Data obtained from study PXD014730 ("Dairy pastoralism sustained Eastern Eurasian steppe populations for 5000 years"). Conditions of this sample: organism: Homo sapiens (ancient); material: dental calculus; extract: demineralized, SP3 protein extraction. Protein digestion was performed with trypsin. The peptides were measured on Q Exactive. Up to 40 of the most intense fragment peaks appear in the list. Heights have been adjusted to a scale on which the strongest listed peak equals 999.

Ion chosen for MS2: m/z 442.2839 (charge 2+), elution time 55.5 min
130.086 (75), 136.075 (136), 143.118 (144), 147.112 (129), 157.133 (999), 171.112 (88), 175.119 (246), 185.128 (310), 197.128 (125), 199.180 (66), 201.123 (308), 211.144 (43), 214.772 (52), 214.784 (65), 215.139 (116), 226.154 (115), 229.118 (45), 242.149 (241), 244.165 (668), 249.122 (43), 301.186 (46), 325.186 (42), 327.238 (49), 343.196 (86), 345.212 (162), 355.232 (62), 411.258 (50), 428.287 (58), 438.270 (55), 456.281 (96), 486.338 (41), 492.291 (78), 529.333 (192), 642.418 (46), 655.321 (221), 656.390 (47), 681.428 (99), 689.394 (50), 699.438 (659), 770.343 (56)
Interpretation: ALGLALTPK
Assignment confidence: near certain
PTMs: none | Error: -0.7 ppm | Bonds covered: 6 of 8 | Order not shown by the fragments: A1-L2, A5-L6
What each peak is:
y1-NH3: 130.09
int LG-CO: 143.12
y1: 147.11
a2: 157.13
int LG: 171.11
b2: 185.13
int LT-H2O: 197.13
int LT: 215.14
y2-H2O: 226.15
b3: 242.15
y2: 244.17
a4: 327.24
y3: 345.21
b4: 355.23
y5: 529.33
y6: 642.42
y7-H2O: 681.43
y7: 699.44